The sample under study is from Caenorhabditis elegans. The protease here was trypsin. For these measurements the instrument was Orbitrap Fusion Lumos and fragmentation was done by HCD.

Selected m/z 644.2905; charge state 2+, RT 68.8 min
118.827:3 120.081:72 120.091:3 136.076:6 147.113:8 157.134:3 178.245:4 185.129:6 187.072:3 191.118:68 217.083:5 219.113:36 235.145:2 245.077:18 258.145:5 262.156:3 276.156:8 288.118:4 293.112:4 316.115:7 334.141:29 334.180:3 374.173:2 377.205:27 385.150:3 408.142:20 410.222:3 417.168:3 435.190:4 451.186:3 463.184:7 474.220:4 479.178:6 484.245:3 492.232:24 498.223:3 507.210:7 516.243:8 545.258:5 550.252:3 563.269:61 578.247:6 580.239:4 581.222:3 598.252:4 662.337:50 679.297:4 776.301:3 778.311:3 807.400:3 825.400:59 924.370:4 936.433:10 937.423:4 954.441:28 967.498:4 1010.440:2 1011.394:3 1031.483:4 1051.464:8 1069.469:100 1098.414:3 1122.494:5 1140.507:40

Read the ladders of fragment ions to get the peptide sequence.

Precursor m/z 644.2905 at 2+ works out to 1286.566 Da neutral mass.

Starting from water plus a proton (19.018), the y series reads from the C-terminus:
y1 147.113: +128.095 = K
y2 276.156: +129.043 = E
y3 377.205: +101.049 = T
y4 492.232: +115.027 = D
y5 563.269: +71.037 = A
y6 662.337: +99.068 = V
y7 825.400: +163.063 = Y
y8 954.441: +129.041 = E
y9 1069.469: +115.028 = D
y10 1140.507: +71.038 = A
Beyond the last y ion, up to the whole peptide (MH+): 147.07 = F

b ladder as read from the N-terminus, with a proton (1.007) as the base:
b2 219.113: +218.106 = possibly A + F (order not shown)
b3 334.141: +115.028 = D
b4 463.184: +129.043 = E

The peptide FADEYVADTEK is the match, with a theoretical mass of 1286.567 Da.

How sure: firm, 99%
Fragment ions:
imm. F	120.08
imm. Y	136.08
y1	147.11
int. AD	187.07
a2	191.12
int. DT	217.08
b2	219.11
int. DE	245.08
y2-H2O	258.15
y2	276.16
int. ADT	288.12
int. EY	293.11
int. ADE	316.12
b3	334.14
y3	377.21
int. DEY	408.14
a4	435.19
b4	463.18
y4-H2O	474.22
int. ADEY	479.18
y4	492.23
int. DEYV	507.21
y5-H2O	545.26
y5	563.27
y6	662.34
y7	825.40
y8-H2O	936.43
y8-NH3	937.42
y8	954.44
y9-H2O	1051.46
y9	1069.47
y10-H2O	1122.49
y10	1140.51